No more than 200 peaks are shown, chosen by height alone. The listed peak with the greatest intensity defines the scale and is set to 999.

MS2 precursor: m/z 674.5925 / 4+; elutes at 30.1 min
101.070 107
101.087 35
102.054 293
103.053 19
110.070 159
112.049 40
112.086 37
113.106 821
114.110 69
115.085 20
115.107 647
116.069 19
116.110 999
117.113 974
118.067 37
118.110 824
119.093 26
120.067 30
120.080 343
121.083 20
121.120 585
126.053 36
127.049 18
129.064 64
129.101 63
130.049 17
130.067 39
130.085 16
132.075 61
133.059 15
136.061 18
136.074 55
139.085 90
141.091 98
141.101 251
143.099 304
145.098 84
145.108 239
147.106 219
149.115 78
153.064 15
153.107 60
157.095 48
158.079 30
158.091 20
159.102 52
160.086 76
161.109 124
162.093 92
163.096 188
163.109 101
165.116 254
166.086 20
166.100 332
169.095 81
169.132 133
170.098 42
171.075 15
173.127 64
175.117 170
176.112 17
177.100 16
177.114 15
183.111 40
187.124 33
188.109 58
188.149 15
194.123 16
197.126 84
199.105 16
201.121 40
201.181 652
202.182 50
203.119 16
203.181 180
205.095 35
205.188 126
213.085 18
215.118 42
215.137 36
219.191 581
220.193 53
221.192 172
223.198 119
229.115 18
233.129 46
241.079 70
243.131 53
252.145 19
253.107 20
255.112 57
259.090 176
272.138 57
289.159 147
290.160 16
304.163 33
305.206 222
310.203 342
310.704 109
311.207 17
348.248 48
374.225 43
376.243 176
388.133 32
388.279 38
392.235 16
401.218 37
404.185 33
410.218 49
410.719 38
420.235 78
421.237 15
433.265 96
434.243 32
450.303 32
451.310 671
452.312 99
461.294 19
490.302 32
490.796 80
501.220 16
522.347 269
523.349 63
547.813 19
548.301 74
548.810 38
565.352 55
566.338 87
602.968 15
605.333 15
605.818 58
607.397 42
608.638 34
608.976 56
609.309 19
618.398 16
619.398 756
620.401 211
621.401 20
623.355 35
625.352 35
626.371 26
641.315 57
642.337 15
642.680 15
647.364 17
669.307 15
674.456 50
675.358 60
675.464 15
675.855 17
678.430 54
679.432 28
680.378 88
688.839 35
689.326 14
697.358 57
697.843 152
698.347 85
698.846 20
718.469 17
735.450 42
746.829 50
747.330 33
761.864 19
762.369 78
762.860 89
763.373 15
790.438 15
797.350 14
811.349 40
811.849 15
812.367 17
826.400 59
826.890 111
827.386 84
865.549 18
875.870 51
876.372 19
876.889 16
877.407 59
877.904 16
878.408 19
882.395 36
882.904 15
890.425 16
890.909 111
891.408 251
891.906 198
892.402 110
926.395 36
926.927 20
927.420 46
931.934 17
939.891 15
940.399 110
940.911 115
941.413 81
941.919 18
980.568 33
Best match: [iTRAQ8plex]-AGK[iTRAQ8plex]NDDS[Phospho]DEEEVVPAK[iTRAQ8plex] [99%]
Modifications: an iTRAQ 8-plex tag on the N-terminus, an iTRAQ 8-plex tag on K3, phosphorylation on S7 and an iTRAQ 8-plex tag on K16; Theoretical neutral mass: 2694.3517 Da; Precursor error: -4.0 ppm; Matched intensity: 42%; Bonds covered: 10 of 15; Measured neutral mass: 2694.341 Da
Identified fragments: 102.054 E immonium; 113.106 reporter; 114.110 reporter; 115.107 reporter; 116.110 reporter; 117.113 reporter; 118.110 reporter; 121.120 reporter; 305.206 intact tag; 310.203 y3++; 310.704 y3++ 13C; 311.207 y3++ 13C2; 348.248 a1+; 376.243 b1+; 433.265 b2+; 451.310 y1+; 452.312 y1+ 13C; 490.302 b4++; 522.347 y2+; 523.349 y2+ 13C; 547.813 b5++; 605.333 b6++; 619.398 y3+; 620.401 y3+ 13C; 621.401 y3+ 13C2; 718.469 y4+; 761.864 b9-H3PO4++; 890.909 b11-H3PO4++; 939.891 b11++

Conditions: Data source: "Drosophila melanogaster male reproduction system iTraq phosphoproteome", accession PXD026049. The material is from Drosophila melanogaster. Conditions of this sample: material: male reproductive system (testis, accessory gland, ejaculatory duct, ejaculatory bulb); extract: TiO2 phosphopeptide enrichment; mixed conditions: Wolbachia wMel-infected and uninfected males, 3 replicates each. Protein digestion was performed with trypsin. The fragmentation method was HCD, and the measurements were made on Q Exactive HF.